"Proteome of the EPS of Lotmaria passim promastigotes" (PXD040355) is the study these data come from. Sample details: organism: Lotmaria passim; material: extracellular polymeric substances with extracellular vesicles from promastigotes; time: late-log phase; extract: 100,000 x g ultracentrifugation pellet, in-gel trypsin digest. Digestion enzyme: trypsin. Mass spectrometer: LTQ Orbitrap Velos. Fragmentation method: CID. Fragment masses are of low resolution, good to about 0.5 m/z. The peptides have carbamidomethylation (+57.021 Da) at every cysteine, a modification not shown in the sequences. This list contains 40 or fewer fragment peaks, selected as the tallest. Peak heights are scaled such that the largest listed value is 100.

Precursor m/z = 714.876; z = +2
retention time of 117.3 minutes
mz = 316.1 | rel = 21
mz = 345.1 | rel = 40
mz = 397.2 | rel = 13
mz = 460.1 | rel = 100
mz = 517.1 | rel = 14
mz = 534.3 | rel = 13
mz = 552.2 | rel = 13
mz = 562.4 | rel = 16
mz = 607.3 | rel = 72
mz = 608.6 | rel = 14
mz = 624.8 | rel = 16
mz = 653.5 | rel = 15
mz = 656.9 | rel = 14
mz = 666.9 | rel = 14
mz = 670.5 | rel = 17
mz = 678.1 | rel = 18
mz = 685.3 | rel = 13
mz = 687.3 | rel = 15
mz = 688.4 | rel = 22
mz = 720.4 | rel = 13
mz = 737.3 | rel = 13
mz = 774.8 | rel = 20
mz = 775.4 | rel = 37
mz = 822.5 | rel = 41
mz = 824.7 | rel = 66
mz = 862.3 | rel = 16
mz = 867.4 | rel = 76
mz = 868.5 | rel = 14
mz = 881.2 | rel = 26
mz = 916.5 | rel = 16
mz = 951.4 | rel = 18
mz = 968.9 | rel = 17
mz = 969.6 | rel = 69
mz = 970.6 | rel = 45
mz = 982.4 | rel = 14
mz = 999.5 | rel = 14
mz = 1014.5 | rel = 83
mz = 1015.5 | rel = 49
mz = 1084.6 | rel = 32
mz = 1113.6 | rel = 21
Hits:
* SDLVFFLFDPTK (0.99)
PTMs: none
Formula: C70H101N13O19
Calculated monoisotopic mass: 1427.7337 Da
Intensity explained: 63%
Cleavages seen: 7 of 11
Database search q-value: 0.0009
Neutral mass: 1427.737 Da
Order not shown by the fragments: S1-L3, P10-K12
Ion assignments:
mz = 316.1 | rel = 21 | ion = b3
mz = 345.1 | rel = 40 | ion = y3
mz = 397.2 | rel = 13 | ion = b4-H2O
mz = 460.1 | rel = 100 | ion = y4
mz = 517.1 | rel = 14 | ion = n/a
mz = 534.3 | rel = 13 | ion = a5
mz = 552.2 | rel = 13 | ion = n/a
mz = 562.4 | rel = 16 | ion = b5
mz = 607.3 | rel = 72 | ion = y5
mz = 608.6 | rel = 14 | ion = n/a
mz = 624.8 | rel = 16 | ion = n/a
mz = 653.5 | rel = 15 | ion = n/a
mz = 656.9 | rel = 14 | ion = n/a
mz = 666.9 | rel = 14 | ion = n/a
mz = 670.5 | rel = 17 | ion = n/a
mz = 678.1 | rel = 18 | ion = n/a
mz = 685.3 | rel = 13 | ion = n/a
mz = 687.3 | rel = 15 | ion = n/a
mz = 688.4 | rel = 22 | ion = n/a
mz = 720.4 | rel = 13 | ion = y6
mz = 737.3 | rel = 13 | ion = n/a
mz = 774.8 | rel = 20 | ion = n/a
mz = 775.4 | rel = 37 | ion = n/a
mz = 822.5 | rel = 41 | ion = b7
mz = 824.7 | rel = 66 | ion = n/a
mz = 862.3 | rel = 16 | ion = n/a
mz = 867.4 | rel = 76 | ion = y7
mz = 868.5 | rel = 14 | ion = y7 M+1
mz = 881.2 | rel = 26 | ion = n/a
mz = 916.5 | rel = 16 | ion = n/a
mz = 951.4 | rel = 18 | ion = b8-H2O
mz = 968.9 | rel = 17 | ion = n/a
mz = 969.6 | rel = 69 | ion = b8
mz = 970.6 | rel = 45 | ion = b8 M+1
mz = 982.4 | rel = 14 | ion = n/a
mz = 999.5 | rel = 14 | ion = n/a
mz = 1014.5 | rel = 83 | ion = y8
mz = 1015.5 | rel = 49 | ion = y8 M+1
mz = 1084.6 | rel = 32 | ion = b9
mz = 1113.6 | rel = 21 | ion = y9